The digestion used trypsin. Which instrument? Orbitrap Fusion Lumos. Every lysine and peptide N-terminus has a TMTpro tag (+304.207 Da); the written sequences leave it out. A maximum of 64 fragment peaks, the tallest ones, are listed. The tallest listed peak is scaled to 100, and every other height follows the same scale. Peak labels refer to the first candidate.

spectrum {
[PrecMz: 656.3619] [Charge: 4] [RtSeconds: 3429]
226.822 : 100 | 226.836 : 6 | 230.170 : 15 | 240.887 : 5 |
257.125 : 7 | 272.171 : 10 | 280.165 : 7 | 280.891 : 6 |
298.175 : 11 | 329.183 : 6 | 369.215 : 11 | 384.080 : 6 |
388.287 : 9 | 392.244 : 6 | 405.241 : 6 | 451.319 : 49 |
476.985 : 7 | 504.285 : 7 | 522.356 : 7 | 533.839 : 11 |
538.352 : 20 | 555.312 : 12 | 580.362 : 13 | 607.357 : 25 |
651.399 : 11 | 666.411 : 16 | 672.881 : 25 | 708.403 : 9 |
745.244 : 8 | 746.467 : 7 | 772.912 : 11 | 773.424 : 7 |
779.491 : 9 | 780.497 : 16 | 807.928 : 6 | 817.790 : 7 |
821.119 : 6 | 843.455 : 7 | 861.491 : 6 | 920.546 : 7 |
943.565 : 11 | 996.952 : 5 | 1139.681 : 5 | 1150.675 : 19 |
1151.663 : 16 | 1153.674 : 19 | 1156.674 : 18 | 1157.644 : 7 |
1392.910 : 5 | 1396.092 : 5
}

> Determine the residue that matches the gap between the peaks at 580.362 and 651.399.
A gap of 71.037 fits alanine (A), residue mass 71.037.

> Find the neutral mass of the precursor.
The m/z less the proton mass (1.00728), all multiplied by 4, is 2621.418 Da.

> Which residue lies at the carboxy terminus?
That is lysine (K).

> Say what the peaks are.
451.319 (y1 +K), 580.362 (y2 +E), 651.399 (y3 +A), 920.546 (y6 +PTA), 533.839 (b4^2), 607.357 (b5^2 +M[Oxidation]), 672.881 (b6^2 +M), 708.403 (b7^2 +A), 772.912 (b8^2 +E), 807.928 (b9-NH3^2), 843.455 (b10-NH3^2)

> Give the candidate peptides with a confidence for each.
KITDM[Oxidation]MAESAPTAAEK
Match confidence: very likely, 95%
Other contenders: none